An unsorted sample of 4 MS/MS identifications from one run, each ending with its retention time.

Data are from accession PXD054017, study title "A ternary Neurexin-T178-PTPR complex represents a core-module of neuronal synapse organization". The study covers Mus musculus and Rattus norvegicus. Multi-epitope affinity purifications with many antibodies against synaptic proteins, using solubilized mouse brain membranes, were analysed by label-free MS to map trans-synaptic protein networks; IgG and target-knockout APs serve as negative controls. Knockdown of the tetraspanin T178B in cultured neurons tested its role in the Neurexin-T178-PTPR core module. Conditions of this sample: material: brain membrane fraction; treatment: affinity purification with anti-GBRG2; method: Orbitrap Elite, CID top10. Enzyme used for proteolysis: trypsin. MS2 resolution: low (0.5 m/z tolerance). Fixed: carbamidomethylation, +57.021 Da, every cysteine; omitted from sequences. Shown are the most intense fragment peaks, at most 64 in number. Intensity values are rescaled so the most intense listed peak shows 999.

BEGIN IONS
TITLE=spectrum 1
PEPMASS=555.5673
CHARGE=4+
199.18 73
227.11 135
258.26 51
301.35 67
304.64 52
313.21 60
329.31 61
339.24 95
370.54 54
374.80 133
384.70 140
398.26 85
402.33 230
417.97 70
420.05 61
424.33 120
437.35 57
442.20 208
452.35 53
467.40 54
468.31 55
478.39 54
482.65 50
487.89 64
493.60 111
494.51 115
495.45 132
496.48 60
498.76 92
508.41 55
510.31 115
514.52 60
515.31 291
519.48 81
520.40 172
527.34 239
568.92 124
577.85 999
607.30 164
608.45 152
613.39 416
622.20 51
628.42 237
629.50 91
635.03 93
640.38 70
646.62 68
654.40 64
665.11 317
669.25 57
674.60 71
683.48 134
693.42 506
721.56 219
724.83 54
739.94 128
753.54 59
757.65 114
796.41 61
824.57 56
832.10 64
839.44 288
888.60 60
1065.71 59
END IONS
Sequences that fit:
  LLPIGLNICAPGDQELIALAK (99%)
What each peak is:
199.18,a2
227.11,b2
258.26,y5++
313.21,y3-H2O
402.33,y4
437.35,b4
494.51,b5
515.31,y5
520.40,y10-H2O++
568.92,y11-H2O++
577.85,y11++
607.30,b6
613.39,y12++
628.42,y6
629.50,y6 isotope
693.42,y13++
721.56,b7
757.65,y7
796.41,b15++
1065.71,b10
Eluted at 76.8 min

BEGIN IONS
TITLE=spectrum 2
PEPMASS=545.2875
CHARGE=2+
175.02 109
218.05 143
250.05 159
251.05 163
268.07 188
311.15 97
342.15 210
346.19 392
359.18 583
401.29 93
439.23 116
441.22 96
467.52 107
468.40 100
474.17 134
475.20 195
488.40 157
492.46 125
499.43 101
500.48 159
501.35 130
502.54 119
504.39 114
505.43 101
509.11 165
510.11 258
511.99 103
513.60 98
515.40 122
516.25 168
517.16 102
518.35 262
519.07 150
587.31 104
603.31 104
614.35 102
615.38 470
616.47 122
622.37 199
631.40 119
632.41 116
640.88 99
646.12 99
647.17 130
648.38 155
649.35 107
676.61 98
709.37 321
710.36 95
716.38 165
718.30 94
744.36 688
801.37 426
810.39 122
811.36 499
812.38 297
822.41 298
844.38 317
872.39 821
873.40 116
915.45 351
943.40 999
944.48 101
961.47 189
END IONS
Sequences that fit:
  [-17.0265]-QRLSFEGAAK (99%)
What each peak is:
218.05,y2
250.05,b2-H2O
251.05,b2-NH3
268.07,b2
346.19,y4
475.20,y5
615.38,b5
616.47,b5 isotope
622.37,y6
709.37,y7
710.36,y7 isotope
744.36,b6
801.37,b7
822.41,y8
872.39,b8
873.40,b8 isotope
943.40,b9
944.48,b9 isotope
961.47,y9-NH3
Eluted at 39.8 min

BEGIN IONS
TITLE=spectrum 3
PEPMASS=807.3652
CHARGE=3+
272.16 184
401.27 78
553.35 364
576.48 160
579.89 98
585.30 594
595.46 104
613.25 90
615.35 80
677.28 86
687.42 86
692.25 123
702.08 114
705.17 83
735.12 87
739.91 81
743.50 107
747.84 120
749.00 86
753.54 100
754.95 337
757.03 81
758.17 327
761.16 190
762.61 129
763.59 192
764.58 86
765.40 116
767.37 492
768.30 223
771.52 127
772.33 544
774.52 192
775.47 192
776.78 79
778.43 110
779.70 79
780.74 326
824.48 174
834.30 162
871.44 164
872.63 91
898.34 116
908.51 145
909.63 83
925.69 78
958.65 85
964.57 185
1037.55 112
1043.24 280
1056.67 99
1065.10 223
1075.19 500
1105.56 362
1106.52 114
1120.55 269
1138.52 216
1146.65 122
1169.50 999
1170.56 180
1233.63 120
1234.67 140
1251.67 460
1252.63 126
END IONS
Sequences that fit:
  KYSNSDNVETIPNSGHM[+15.9949]EEPR (99%)
What each peak is:
272.16,y2
401.27,y3
585.30,y10++
677.28,y5
692.25,y12++
757.03,y13++
871.44,y7
908.51,b8
909.63,b8 isotope
964.57,y17++
1037.55,b9
1065.10,y19++
1075.19,b19++
1120.55,b10-H2O
1138.52,b10
1146.65,y20++
1169.50,y10
1170.56,y10 isotope
1233.63,b11-H2O
1251.67,b11
1252.63,b11 isotope
Eluted at 28.5 min

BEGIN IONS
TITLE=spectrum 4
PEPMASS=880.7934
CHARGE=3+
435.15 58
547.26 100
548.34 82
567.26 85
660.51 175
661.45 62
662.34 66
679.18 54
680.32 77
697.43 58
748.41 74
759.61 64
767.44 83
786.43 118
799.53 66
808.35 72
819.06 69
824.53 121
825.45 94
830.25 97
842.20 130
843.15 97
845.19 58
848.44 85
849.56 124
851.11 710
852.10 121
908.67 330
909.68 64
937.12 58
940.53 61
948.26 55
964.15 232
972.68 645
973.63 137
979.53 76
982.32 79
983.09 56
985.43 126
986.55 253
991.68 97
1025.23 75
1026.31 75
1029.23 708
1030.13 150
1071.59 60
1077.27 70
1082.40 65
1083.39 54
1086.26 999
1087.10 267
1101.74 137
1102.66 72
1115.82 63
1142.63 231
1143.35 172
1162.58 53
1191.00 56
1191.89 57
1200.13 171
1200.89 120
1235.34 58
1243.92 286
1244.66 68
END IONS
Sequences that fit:
  GPSDINLQDERWQDLNVISSLLK (99%)
What each peak is:
547.26,y5
567.26,b6-NH3
660.51,y6
661.45,y6 isotope
680.32,b7-NH3
759.61,y7
786.43,y13++
808.35,b8-NH3
842.20,y14-H2O++
851.11,y14++
908.67,y15++
940.53,b9
972.68,y16++
986.55,y9
1029.23,y17++
1086.26,y18++
1101.74,y10
1102.66,y10 isotope
1142.63,y19++
1200.13,y20++
1243.92,y21++
Eluted at 77.6 min